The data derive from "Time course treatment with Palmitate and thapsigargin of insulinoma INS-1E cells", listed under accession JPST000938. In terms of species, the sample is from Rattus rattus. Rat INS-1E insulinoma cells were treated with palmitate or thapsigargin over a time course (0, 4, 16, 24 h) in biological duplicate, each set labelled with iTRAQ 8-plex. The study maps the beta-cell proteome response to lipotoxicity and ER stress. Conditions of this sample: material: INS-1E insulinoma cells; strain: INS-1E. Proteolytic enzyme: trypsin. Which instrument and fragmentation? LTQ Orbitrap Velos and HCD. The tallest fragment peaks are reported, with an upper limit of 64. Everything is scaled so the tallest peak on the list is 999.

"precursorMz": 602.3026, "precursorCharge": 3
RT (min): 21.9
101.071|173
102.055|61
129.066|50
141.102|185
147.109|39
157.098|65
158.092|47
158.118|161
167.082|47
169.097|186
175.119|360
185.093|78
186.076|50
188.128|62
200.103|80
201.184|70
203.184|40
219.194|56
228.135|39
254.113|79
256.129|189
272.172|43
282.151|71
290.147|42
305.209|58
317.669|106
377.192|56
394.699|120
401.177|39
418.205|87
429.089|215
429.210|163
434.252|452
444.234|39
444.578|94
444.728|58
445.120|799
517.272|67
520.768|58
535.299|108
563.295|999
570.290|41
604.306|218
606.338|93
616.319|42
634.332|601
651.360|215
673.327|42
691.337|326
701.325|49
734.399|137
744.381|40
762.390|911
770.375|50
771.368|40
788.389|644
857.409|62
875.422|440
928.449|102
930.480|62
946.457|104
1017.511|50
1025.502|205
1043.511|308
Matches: {"[+304.2054]-EEAQPASPSSVQDR": 0.99}
Mods: an iTRAQ 8-plex tag on the N-terminus | Precursor error: -2.5 ppm | Cleavages seen: 13 of 13 | Protein: MIA SH3 domain ER export factor 3 (Mia3, A0ABK0LMS4) | Position in protein: 1947-1960 | Precursor neutral mass: 1803.886 Da
Matched peaks: 101.071: Imm-Q, 102.055: Imm-E, 141.102: internal PA-CO, 157.098: internal SP-CO, 158.092: y1-NH3, 167.082: internal SP-H2O, 169.097: internal PA, 175.119: y1, 185.093: internal SP, 200.103: internal AQ, 228.135: internal VQ, 256.129: internal PAS, 290.147: y2, 305.209: whole tag, 394.699: y7 2+, 401.177: y3-NH3, 418.205: y3, 429.210: y8-H2O 2+, 434.252: b1, 517.272: y4, 535.299: a2, 563.295: b2, 604.306: y5, 606.338: a3, 616.319: b3-H2O, 634.332: b3, 673.327: y6-H2O, 691.337: y6, 734.399: a4, 744.381: b4-H2O, 762.390: b4, 770.375: y7-H2O, 771.368: y7-NH3, 788.389: y7, 857.409: y8-H2O, 875.422: y8, 928.449: y9-H2O, 930.480: b6, 946.457: y9, 1017.511: b7, 1025.502: y10-H2O, 1043.511: y10